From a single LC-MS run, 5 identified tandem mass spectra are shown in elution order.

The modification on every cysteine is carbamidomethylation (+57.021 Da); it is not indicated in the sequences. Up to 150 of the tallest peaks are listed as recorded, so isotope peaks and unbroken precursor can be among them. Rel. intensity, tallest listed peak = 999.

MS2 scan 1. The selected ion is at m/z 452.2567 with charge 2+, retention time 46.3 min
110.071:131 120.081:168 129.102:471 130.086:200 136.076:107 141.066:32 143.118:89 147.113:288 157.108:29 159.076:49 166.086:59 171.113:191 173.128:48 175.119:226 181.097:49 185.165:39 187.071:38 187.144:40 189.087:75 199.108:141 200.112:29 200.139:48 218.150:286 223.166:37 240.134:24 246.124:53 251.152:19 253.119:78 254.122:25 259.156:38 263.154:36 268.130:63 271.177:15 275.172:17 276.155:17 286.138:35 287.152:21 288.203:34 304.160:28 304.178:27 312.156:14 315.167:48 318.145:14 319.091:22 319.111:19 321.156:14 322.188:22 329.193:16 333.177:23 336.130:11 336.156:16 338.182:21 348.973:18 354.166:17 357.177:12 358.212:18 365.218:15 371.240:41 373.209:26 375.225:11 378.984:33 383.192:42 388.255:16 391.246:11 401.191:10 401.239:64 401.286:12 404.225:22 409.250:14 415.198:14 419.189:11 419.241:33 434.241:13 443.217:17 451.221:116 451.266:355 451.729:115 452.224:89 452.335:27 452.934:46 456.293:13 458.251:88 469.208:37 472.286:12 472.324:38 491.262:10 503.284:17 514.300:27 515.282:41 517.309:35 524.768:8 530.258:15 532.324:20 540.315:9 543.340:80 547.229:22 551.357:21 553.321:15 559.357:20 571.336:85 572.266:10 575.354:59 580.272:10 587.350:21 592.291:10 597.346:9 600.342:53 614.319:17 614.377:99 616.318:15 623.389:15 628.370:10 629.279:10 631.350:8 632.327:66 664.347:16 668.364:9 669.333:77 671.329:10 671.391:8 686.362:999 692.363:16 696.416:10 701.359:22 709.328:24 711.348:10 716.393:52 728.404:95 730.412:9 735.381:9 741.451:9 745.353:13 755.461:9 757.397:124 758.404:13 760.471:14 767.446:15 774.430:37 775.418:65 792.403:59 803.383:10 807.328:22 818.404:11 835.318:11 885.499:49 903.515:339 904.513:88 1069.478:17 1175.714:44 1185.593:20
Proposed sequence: RFPGLDAK
Confidence in the match: very high
Formula: C41H66N12O11
Monoisotopic mass: 902.4974 Da
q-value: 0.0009
Residues whose order the peaks leave open: R1-F2
Peak assignments:
y1	147.113
y2	218.150
y3	333.177
y5	503.284
y6	600.342
b2	304.178
b4	458.251
b5	571.336
b6	686.362
b7	757.397
y1-H2O	129.102
y1-NH3	130.086
y2-H2O	200.139
y3-H2O	315.167
b2-NH3	287.152
b5-H2O	553.321
b6-NH3	669.333
a5	543.340
int(GLD)	286.138
int(GLDA)	357.177
int(PGLD)	383.192
immonium F	120.081
b7 13C	758.404

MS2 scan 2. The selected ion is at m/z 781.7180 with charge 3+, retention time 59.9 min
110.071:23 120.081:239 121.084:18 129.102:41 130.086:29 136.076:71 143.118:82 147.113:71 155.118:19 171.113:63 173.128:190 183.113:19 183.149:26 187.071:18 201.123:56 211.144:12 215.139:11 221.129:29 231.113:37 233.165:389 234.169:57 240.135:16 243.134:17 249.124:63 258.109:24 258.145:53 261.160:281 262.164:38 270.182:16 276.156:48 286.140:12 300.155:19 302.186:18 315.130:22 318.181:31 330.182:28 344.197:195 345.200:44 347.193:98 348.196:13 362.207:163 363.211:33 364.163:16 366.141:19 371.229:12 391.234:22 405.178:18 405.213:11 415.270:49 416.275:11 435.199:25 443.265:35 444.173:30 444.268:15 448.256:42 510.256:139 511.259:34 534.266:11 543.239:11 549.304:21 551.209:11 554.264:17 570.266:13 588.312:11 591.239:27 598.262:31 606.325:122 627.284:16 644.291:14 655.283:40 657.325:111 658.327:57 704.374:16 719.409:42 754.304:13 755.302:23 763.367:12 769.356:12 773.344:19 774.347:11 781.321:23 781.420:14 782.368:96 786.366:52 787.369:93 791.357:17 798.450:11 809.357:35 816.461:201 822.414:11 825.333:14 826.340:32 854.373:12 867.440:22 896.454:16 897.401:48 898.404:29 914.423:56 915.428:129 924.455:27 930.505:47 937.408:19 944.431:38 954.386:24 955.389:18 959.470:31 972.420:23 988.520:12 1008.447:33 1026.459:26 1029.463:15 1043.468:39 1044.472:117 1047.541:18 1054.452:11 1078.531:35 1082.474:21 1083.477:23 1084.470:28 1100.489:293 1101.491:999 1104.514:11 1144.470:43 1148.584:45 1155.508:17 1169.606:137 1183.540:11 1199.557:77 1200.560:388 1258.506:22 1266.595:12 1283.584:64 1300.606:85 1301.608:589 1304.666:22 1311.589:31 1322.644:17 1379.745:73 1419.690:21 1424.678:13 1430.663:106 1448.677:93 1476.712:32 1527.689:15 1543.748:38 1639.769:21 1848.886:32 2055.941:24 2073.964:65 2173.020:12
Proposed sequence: GIVPEHAYGPGYGDNPIGTGPFK
Confidence in the match: very high
Formula: C108H155N27O32
Monoisotopic mass: 2342.1331 Da
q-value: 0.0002
Residues whose order the peaks leave open: G1-I2, P4-A7, Y12-D14, P21-F22
Peak assignments:
y1	147.113
y3	391.234
y4	448.256
y5	549.304
y6	606.325
y7	719.409
y8	816.461
y9	930.505
y13	1322.644
y14	1419.690
y15	1476.712
y16	1639.769
y20	2073.964
y21	2173.020
b2	171.113
b3	270.182
b7	704.374
b8	867.440
b9	924.455
b11	1078.531
b15	1527.689
y1-H2O	129.102
y1-NH3	130.086
y6-H2O	588.312
y8-H2O	798.450
y18-H2O++	915.428
y20-H2O	2055.941
a2	143.118
immonium H	110.071
immonium F	120.081
immonium Y	136.076
immonium F 13C	121.084

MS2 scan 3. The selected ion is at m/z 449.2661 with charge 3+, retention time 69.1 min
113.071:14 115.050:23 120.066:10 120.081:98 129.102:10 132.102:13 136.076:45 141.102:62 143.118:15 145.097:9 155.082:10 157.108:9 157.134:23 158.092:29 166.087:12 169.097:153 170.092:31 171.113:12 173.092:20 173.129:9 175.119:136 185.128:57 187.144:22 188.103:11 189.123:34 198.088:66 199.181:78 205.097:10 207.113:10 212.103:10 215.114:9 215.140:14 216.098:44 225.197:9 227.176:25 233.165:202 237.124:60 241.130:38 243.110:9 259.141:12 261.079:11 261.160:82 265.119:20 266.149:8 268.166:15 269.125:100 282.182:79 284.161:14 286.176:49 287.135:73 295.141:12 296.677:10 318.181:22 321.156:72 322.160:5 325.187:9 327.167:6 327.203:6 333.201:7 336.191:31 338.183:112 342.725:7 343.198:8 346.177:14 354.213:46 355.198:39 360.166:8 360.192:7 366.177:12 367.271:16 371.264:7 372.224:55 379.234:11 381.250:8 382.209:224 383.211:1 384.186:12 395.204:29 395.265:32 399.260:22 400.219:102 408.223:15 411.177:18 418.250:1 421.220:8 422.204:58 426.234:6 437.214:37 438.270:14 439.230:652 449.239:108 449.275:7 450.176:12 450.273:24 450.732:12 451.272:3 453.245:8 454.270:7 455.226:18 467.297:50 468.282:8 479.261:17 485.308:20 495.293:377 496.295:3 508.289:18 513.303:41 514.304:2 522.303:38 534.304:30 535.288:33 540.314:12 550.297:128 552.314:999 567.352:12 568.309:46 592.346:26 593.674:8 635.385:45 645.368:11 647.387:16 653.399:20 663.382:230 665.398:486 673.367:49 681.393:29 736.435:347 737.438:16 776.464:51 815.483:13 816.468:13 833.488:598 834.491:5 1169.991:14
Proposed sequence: GGTALIPAIITYR
Confidence in the match: very high
Formula: C62H104N16O17
Monoisotopic mass: 1344.7765 Da
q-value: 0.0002
Residues whose order the peaks leave open: none
Peak assignments:
y1	175.119
y2	338.183
y3	439.230
y4	552.314
y5	665.398
y5++	333.201
y6	736.435
y7	833.488
b2	115.050
b3	216.098
b4	287.135
b5	400.219
b6	513.303
b8	681.393
y1-H2O	157.108
y1-NH3	158.092
y2-NH3	321.156
y3-H2O	421.220
y3-NH3	422.204
y4-H2O	534.304
y4-NH3	535.288
y5-H2O	647.387
y7-H2O	815.483
y7-NH3	816.468
b3-H2O	198.088
b4-H2O	269.125
b5-H2O	382.209
b6-H2O	495.293
b7-H2O	592.346
b8-H2O	663.382
b9-H2O	776.464
a3	188.103
a4	259.141
a5	372.224
a6	485.308
a8	653.399
int(PA-CO)	141.102
int(TA-CO)	145.097
int(TA-H2O)	155.082
int(AL-CO)	157.134
int(PA)	169.097
int(TA)	173.092
int(AL)	185.128
int(IT-CO)	187.144
int(LI-CO)	199.181
int(IT)	215.140
int(LI)	227.176
int(TY-CO)	237.124
int(TY)	265.119
int(TAL-H2O)	268.166
int(IPA)	282.182
int(TAL)	286.176
int(GTAL)	343.198
int(ALIP)	395.265
int(TALI)	399.260
immonium Y	136.076
y2-NH3 13C	322.160
b5-H2O 13C	383.211
b6-H2O 13C	496.295
b6 13C	514.304
y6 13C	737.438
y7 13C	834.491

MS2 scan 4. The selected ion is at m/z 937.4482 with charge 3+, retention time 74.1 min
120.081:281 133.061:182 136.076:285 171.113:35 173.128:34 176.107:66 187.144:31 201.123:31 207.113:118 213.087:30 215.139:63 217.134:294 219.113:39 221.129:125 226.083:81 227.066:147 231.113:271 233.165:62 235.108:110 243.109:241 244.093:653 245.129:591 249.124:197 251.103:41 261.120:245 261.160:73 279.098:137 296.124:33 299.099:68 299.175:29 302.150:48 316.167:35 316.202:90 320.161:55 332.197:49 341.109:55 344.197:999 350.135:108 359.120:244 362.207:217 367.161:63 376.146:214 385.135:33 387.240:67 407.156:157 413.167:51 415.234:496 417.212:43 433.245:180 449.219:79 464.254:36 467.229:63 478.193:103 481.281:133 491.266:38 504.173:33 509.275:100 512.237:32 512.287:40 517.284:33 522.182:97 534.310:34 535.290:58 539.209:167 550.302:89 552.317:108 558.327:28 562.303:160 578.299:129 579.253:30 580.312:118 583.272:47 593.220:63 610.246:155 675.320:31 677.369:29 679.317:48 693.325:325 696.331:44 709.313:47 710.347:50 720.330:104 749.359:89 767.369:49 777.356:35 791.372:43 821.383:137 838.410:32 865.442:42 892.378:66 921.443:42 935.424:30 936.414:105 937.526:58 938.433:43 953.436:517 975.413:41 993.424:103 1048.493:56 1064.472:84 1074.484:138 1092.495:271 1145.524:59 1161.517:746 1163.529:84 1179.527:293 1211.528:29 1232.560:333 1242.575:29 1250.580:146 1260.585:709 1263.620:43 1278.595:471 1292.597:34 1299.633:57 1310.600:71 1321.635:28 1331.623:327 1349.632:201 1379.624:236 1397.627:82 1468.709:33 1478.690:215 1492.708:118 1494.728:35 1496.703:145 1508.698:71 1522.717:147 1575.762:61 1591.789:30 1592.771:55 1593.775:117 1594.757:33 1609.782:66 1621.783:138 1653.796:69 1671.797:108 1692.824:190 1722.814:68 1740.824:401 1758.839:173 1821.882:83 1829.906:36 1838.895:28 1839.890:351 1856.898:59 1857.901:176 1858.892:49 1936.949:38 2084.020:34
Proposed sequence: FTLFAPDEAVAHGDTVSVPFVAYDQN
Confidence in the match: very high
Formula: C129H184N30O41
Monoisotopic mass: 2809.3235 Da
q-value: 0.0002
Residues whose order the peaks leave open: F1-T2, D7-E8, A9-H12, G13-V16, P19-F20
Peak assignments:
y1	133.061
y2	261.120
y3	376.146
y4	539.209
y5	610.246
y6	709.313
y8	953.436
b2	249.124
b3	362.207
b4	509.275
b5	580.312
b6	677.369
b8	921.443
b12	1299.633
b16	1671.797
b17	1758.839
b18	1857.901
y2-H2O	243.109
y2-NH3	244.093
y3-NH3	359.120
y4-NH3	522.182
y5-NH3	593.220
y8-H2O	935.424
y12-H2O	1321.635
b2-H2O	231.113
b3-H2O	344.197
b4-H2O	491.266
b5-H2O	562.303
b16-H2O	1653.796
b17-H2O	1740.824
b18-H2O	1839.890
b19-H2O	1936.949
b20-H2O	2084.020
a2	221.129
a4	481.281
a5	552.317
a18	1829.906
int(FAP)	316.167
int(LFA)	332.197
int(AYD)	350.135
int(YDQ)	407.156
int(APDE)	413.167
int(PFVA)	415.234
int(TLFA)	433.245
int(AYDQ)	478.193
int(PDEAV)	512.237
int(PFVAY)	578.299
int(PDEAVA)	583.272
int(PFVAYD)	693.325
immonium F	120.081
immonium Y	136.076
b18 13C	1858.892

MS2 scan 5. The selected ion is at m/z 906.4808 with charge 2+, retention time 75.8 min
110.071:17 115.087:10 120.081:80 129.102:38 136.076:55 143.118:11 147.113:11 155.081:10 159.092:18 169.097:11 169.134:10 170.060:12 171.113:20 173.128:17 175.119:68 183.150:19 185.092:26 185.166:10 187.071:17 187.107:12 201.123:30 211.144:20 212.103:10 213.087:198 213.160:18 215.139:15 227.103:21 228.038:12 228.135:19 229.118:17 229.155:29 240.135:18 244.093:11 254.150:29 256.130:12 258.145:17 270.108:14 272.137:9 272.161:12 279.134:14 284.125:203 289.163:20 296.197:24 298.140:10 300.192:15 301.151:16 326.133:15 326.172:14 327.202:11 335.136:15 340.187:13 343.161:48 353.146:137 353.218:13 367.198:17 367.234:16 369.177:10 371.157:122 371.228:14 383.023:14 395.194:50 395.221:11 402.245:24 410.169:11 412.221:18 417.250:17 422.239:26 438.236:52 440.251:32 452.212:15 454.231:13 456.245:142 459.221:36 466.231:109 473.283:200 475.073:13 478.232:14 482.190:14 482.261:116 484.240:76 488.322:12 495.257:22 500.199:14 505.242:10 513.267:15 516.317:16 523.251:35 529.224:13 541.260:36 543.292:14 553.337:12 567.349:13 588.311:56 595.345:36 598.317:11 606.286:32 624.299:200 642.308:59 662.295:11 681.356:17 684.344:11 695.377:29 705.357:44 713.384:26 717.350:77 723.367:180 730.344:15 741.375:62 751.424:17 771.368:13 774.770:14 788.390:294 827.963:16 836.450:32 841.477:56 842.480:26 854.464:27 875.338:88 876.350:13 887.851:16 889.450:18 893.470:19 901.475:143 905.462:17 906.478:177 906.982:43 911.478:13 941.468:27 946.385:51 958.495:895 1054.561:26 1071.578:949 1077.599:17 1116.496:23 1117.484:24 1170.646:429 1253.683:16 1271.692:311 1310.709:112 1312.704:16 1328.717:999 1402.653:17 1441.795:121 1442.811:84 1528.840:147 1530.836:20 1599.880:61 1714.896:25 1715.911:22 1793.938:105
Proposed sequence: PDASLGTVLGIAEDALNR
Confidence in the match: very high
Formula: C77H130N22O28
Monoisotopic mass: 1810.9425 Da
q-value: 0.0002
Residues whose order the peaks leave open: none
Peak assignments:
y1	175.119
y2	289.163
y3	402.245
y4	473.283
y5	588.311
y6	717.350
y7	788.390
y8	901.475
y9	958.495
y10	1071.578
y11	1170.646
y12	1271.692
y13	1328.717
y14	1441.795
y15	1528.840
y16	1599.880
y17	1714.896
b2	213.087
b3	284.125
b4	371.157
b5	484.240
b6	541.260
b7	642.308
b8	741.375
b9	854.464
b10	911.478
y2-NH3	272.137
y7-NH3	771.368
y9-NH3	941.468
y10-NH3	1054.561
y12-H2O	1253.683
y13-H2O	1310.709
b4-H2O	353.146
b5-H2O	466.231
b6-H2O	523.251
b7-H2O	624.299
b8-H2O	723.367
b9-H2O	836.450
b10-H2O	893.470
b12-H2O	1077.599
a2	185.092
a3	256.130
a4	343.161
a5	456.245
a6	513.267
a8	713.384
p++	906.478
int(LG-CO)	143.118
int(LG)	171.113
int(SL-CO)	173.128
int(VL-CO)	185.166
int(DA)	187.071
int(SL)	201.123
int(VL)	213.160
int(LN)	228.135
int(SLG-H2O)	240.135
int(ASL-H2O)	254.150
int(SLG)	258.145
int(ASL)	272.161
int(LGTV)	371.228
p++ 13C	906.982
y14 13C	1442.811
y17 13C	1715.911

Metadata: Cell-free extracts and soluble and membrane fractions from cultures grown on H2 with tetrachloroethene were analysed by discovery shotgun proteomics. These runs guided peptide selection for a targeted, heavy-peptide quantification. Digestion: trypsin. The instrument in this experiment was Orbitrap Exploris 480.